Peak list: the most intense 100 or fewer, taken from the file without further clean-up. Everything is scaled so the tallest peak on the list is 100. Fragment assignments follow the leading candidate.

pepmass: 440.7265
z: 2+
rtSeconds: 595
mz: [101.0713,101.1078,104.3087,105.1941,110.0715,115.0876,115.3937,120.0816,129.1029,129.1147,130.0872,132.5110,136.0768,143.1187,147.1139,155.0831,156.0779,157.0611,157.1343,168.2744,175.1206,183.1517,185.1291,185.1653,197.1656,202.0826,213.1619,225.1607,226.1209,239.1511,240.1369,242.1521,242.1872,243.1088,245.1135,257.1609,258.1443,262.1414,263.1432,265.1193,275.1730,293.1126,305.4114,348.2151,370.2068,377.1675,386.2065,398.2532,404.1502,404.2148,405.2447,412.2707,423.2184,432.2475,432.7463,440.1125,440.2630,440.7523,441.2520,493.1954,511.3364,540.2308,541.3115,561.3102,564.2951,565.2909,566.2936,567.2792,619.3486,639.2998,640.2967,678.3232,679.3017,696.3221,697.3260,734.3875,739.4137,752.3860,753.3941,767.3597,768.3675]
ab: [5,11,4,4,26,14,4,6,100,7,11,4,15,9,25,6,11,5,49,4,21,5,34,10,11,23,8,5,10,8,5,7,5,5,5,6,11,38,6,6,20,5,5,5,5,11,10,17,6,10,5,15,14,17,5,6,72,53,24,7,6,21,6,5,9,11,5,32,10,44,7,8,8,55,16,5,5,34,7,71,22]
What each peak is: 101.07 = imm Q, 101.11 = imm K, 129.10 = y1-H2O, 130.09 = y1-NH3, 136.08 = imm Y, 147.11 = y1, 157.13 = a2, 185.13 = b2, 257.16 = y2-H2O, 258.14 = y2-NH3, 275.17 = y2, 386.21 = y3-H2O, 404.21 = y3, 493.20 = internal AEYE, 567.28 = y4, 679.30 = y5-NH3, 696.32 = y5, 697.33 = y5 M+1, 767.36 = y6, 768.37 = y6 M+1
Interpretation: LAEYEQK (near certain, 99%)
Precursor mass error: +5.3 ppm
Backbone bonds with an ion: 6 of 6
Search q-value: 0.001
Protein match: Single-stranded-DNA-specific exonuclease RecJ (SAMN02745219_03269, A0A1M6LXP3)
Protein positions: 622-628
Neutral mass: 879.438 Da

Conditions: Sample origin: Desulfofundulus sp. TPOSR. The peptides come from proteins digested with trypsin. The spectra come from Orbitrap Exploris 480, and fragmentation was by HCD.